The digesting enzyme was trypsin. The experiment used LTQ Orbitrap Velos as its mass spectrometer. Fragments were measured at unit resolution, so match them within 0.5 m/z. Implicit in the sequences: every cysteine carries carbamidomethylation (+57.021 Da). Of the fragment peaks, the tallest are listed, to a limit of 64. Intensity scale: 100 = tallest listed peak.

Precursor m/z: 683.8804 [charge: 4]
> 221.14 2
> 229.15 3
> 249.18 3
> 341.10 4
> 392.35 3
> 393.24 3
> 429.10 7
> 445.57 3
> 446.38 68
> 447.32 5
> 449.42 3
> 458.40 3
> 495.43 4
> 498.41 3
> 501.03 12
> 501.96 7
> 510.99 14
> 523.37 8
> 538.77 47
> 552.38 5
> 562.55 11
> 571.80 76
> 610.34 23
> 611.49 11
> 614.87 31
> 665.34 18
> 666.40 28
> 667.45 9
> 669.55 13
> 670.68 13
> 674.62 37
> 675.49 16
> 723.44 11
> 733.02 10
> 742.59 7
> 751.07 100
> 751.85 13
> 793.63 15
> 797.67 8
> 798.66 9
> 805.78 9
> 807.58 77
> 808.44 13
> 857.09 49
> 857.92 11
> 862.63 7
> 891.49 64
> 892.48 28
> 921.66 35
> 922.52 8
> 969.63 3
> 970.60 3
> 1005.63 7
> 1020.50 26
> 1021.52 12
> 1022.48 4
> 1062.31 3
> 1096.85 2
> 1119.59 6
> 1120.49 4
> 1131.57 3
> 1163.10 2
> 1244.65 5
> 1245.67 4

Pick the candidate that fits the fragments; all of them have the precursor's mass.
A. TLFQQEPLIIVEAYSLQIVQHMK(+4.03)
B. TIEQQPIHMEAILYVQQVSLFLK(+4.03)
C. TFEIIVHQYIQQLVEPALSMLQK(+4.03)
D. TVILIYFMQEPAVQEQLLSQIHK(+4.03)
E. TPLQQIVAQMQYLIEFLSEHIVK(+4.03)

TFEIIVHQYIQQLVEPALSMLQK(+4.03) (C).

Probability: 0.99
Labelled peaks:
751.07 → b12++
807.58 → b13++
446.38 → y8++
891.49 → y8
857.09 → b14++
921.66 → b15++
892.48 → y8 M+1
1020.50 → y9
610.34 → y5
510.99 → y9++
1021.52 → y9 M+1
723.44 → y6
611.49 → y5 M+1
798.66 → b13-H2O++
523.37 → y4
1005.63 → b17++
1119.59 → y10
1244.65 → b10
1245.67 → b10 M+1
1120.49 → y10 M+1
1131.57 → b9
249.18 → b2
1062.31 → b18++
392.35 → y3
221.14 → a2